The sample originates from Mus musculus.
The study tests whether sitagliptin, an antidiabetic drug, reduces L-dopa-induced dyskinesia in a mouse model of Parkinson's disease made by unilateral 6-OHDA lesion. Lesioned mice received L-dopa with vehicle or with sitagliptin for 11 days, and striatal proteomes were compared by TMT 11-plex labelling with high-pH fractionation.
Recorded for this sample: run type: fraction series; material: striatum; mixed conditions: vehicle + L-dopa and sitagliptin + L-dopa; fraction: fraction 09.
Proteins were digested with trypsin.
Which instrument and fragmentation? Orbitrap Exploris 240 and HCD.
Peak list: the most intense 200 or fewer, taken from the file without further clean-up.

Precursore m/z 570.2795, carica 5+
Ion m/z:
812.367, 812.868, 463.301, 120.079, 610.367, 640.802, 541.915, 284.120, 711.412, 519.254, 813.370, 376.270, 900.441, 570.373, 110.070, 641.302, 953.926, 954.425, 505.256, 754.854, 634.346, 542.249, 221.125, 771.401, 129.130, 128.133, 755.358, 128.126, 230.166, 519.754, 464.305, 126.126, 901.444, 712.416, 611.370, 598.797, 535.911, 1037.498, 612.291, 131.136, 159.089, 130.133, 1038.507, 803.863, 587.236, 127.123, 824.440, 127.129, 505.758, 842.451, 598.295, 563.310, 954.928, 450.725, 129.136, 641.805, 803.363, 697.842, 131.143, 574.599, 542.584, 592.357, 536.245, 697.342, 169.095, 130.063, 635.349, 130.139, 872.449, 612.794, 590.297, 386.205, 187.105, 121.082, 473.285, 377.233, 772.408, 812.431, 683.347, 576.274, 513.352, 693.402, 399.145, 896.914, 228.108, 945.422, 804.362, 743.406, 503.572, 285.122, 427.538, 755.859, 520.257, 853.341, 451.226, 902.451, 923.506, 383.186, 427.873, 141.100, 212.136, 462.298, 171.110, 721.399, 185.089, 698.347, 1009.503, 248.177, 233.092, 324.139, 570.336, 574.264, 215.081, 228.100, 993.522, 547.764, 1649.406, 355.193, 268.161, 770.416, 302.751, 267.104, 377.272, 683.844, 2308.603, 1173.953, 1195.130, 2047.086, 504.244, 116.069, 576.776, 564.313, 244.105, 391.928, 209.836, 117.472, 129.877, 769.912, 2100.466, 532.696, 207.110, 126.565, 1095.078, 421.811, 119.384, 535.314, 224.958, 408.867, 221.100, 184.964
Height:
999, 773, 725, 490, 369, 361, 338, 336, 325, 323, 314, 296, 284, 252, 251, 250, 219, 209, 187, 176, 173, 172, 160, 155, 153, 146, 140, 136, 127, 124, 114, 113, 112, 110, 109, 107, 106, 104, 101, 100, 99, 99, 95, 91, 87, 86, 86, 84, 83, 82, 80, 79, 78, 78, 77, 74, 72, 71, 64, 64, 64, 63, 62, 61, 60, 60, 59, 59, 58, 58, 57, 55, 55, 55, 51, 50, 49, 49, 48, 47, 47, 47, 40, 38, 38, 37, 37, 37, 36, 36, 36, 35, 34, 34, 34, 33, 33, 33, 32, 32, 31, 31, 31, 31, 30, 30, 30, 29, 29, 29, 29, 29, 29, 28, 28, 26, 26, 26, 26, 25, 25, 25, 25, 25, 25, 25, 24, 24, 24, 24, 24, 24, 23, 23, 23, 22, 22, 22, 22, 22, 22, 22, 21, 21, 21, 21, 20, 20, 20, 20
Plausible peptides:
1) [TMT6plex]-FWAHEHWGLDDPADVMTFSK[TMT6plex], 99%
Precursor mass error: -9.9 ppm
Explained intensity: 82%
Bonds covered: 18 of 19
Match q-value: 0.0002
Protein: 4-aminobutyrate aminotransferase, mitochondrial (Abat, P61922)
Protein positions: 338-357
Neutral mass: 2846.361 Da
Peak identities: 376.270: y1; 463.301: y2; 610.367: y3; 711.412: y4; 842.451: y5; 377.233: b1; 563.310: b2; 634.346: b3; 771.401: b4; 386.205: b4 2+; 900.441: b5; 450.725: b5 2+; 1037.498: b6; 519.254: b6 2+; 612.291: b7 2+; 640.802: b8 2+; 427.538: b8 3+; 697.342: b9 2+; 754.854: b10 2+; 503.572: b10 3+; 812.367: b11 2+; 541.915: b11 3+; 574.264: b12 3+; 953.926: b14 2+; 592.357: y3-H2O; 693.402: y4-H2O; 824.440: y5-H2O; 923.506: y6-H2O; 803.363: b11-H2O 2+; 535.314: a2; 743.406: a4; 872.449: a5; 1009.503: a6; 141.100: int(PA-CO); 169.095: int(PA); 171.110: int(GL); 215.081: int(MT-H2O); 233.092: int(MT); 244.105: int(WG); 267.104: int(HE); 284.120: int(DPA); 324.139: int(HW); 383.186: int(PADV); 399.145: int(DDPA); 110.070: H immonium; 120.079: F immonium; 159.089: W immonium; 230.166: tag ion; 126.126: reporter ion; 127.123: reporter ion; 127.129: reporter ion; 128.126: reporter ion; 128.133: reporter ion; 129.130: reporter ion; 129.136: reporter ion; 130.133: reporter ion; 130.139: reporter ion; 131.136: reporter ion; 131.143: reporter ion; 121.082: F immonium 13C; 285.122: int(DPA) 13C; 377.272: y1 13C; 427.873: b8 3+ 13C; 451.226: b5 2+ 13C; 464.305: y2 13C; 519.754: b6 2+ 13C; 520.257: b6 2+ 13C2; 542.249: b11 3+ 13C; 542.584: b11 3+ 13C2; 564.313: b2 13C; 611.370: y3 13C; 612.794: b7 2+ 13C; 635.349: b3 13C; 641.302: b8 2+ 13C; 641.805: b8 2+ 13C2; 697.842: b9 2+ 13C; 698.347: b9 2+ 13C2; 712.416: y4 13C; 755.358: b10 2+ 13C; 755.859: b10 2+ 13C2; 772.408: b4 13C; 803.863: b11-H2O 2+ 13C; 804.362: b11-H2O 2+ 13C2; 812.868: b11 2+ 13C; 813.370: b11 2+ 13C2; 901.444: b5 13C; 902.451: b5 13C2; 954.425: b14 2+ 13C; 954.928: b14 2+ 13C2; 1038.507: b6 13C